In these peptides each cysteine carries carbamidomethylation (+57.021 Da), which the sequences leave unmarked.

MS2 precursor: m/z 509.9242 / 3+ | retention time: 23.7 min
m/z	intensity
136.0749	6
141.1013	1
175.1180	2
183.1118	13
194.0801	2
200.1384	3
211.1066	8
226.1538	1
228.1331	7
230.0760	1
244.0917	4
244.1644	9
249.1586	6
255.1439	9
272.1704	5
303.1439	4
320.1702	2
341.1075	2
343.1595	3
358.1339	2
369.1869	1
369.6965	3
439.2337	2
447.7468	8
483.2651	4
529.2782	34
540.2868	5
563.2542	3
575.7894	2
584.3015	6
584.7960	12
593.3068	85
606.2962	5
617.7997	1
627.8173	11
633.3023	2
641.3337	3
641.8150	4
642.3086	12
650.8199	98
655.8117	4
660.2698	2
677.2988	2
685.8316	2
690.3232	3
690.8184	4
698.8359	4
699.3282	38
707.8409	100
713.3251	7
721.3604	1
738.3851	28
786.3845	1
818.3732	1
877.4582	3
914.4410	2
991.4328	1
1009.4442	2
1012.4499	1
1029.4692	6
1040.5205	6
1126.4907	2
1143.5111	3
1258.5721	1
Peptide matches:
1. LNN(deam)QYRPTGPNPR (99%)
Calculated mass: 1526.7590 Da; Error: -5.4 ppm; Intensity explained: 83%; Bonds covered: 11 of 12; From protein: Myeloperoxidase (Mpo, P11247); Location: 486-498; Taxon: Mus musculus; Precursor neutral mass: 1526.751 Da
Assignments:
136.0749	6	imm. Y
141.1013	1	?
175.1180	2	y1
183.1118	13	?
194.0801	2	?
200.1384	3	a2
211.1066	8	b2-NH3
226.1538	1	?
228.1331	7	b2
230.0760	1	int. NN(deam)
244.0917	4	int. N(deam)Q
244.1644	9	?
249.1586	6	?
255.1439	9	y2-NH3
272.1704	5	y2
303.1439	4	?
320.1702	2	int. YR
341.1075	2	?
343.1595	3	b3
358.1339	2	int. NN(deam)Q
369.1869	1	y3-NH3
369.6965	3	y7++
439.2337	2	y8-NH3++
447.7468	8	y8++
483.2651	4	y4
529.2782	34	y9++
540.2868	5	y5
563.2542	3	int. N(deam)QYR
575.7894	2	?
584.3015	6	y10-H2O++
584.7960	12	y10-NH3++
593.3068	85	y10++
606.2962	5	?
617.7997	1	?
627.8173	11	?
633.3023	2	?
641.3337	3	y6
641.8150	4	y11-H2O++
642.3086	12	y11-NH3++
650.8199	98	y11++
655.8117	4	?
660.2698	2	?
677.2988	2	?
685.8316	2	?
690.3232	3	?
690.8184	4	?
698.8359	4	y12-H2O++
699.3282	38	y12-NH3++
707.8409	100	y12++
713.3251	7	?
721.3604	1	y7-NH3
738.3851	28	y7
786.3845	1	?
818.3732	1	?
877.4582	3	y8-NH3
914.4410	2	?
991.4328	1	?
1009.4442	2	?
1012.4499	1	?
1029.4692	6	?
1040.5205	6	y9-NH3
1126.4907	2	?
1143.5111	3	?
1258.5721	1	?

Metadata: Origin (species): Mus musculus. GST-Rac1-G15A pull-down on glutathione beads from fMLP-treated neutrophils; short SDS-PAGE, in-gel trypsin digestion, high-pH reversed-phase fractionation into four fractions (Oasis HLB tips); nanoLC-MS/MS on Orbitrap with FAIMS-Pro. Recorded for this sample: material: neutrophils; treatment: fMLP; bait GST-Rac1-G15A; extract: GST-Rac1-G15A pull-down, high-pH reversed-phase fractions. Protease: trypsin. The instrument was Orbitrap Fusion Lumos, and the fragmentation method was HCD.